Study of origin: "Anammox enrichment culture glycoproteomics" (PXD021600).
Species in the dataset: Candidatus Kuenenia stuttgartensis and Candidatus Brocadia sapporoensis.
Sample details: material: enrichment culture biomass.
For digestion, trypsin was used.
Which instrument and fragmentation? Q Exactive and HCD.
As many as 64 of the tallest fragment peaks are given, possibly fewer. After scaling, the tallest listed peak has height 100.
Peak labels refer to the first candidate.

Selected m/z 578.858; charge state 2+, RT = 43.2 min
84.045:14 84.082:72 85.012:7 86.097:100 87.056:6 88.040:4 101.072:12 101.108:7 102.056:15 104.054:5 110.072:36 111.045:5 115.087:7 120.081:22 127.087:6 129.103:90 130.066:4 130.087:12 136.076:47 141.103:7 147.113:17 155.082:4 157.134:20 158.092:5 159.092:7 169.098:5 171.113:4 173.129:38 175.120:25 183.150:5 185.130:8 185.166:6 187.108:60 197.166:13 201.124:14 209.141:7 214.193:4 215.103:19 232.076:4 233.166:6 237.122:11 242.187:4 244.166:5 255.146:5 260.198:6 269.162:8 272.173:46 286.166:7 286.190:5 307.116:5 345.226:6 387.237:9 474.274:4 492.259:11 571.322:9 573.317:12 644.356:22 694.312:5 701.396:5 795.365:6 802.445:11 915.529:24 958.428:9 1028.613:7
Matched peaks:
  175.120 y1 +R
  345.226 y3 +GI
  474.274 y4 +E
  701.396 y6 +NL
  802.445 y7 +T
  915.529 y8 +L
  1028.613 y9 +I
  242.187 b2 +KI
  158.092 y1-NH3
  101.108 a1
  214.193 a2
  84.045 imm E-H2O
  84.082 imm K-NH3
  86.097 imm L/I
  87.056 imm N
  102.056 imm E
Proposed sequence: KILTNLEGIR 0.99
Formula: C51H93N15O15; Theoretical neutral mass: 1155.6976 Da; Order taken from the database: N5-L6, G8-I9